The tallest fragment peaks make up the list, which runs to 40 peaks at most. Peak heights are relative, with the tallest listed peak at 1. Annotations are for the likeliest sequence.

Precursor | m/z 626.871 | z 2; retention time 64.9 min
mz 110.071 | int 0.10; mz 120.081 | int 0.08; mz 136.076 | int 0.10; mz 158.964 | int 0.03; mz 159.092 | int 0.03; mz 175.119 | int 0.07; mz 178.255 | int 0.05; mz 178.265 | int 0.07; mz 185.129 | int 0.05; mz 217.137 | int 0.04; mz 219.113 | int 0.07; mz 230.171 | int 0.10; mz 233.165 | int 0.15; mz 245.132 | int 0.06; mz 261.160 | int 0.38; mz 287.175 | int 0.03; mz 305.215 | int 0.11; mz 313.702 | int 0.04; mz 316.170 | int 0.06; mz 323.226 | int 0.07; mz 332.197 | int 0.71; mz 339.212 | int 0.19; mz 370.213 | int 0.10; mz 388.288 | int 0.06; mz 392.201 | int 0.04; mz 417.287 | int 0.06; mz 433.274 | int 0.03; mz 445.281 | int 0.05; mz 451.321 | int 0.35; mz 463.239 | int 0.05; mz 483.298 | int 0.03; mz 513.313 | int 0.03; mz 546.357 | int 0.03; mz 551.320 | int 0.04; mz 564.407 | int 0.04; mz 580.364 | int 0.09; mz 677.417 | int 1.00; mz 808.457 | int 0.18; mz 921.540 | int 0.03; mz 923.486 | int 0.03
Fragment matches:
451.32	y1 +K[+304.2071]
580.36	y2 +E
677.42	y3 +P
808.46	y4 +M
921.54	y5 +L
261.16	b2 +IF
332.20	b3 +A
445.28	b4 +L
233.17	a2
417.29	a4
185.13	internal AL
217.14	internal LM-CO
219.11	internal FA
245.13	internal LM
316.17	internal ALM
463.24	internal FALM
120.08	immonium F
305.22	intact tag
Candidate: IFALMPEK[+304.2071] (confident, 99%)
Share of listed intensity explained: 73%; Bond coverage: 6 of 7; Source protein: Small ribosomal subunit protein mS39 (Ptcd3, Q14C51); Location: 246-253; Neutral mass: 1251.727 Da; Order not fixed by the main ion series: I1-F2

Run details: The biological material was derived from Mus musculus. Experimental condition: material: heart. Digested with trypsin. Fragmentation: HCD; instrument: Orbitrap Fusion Lumos.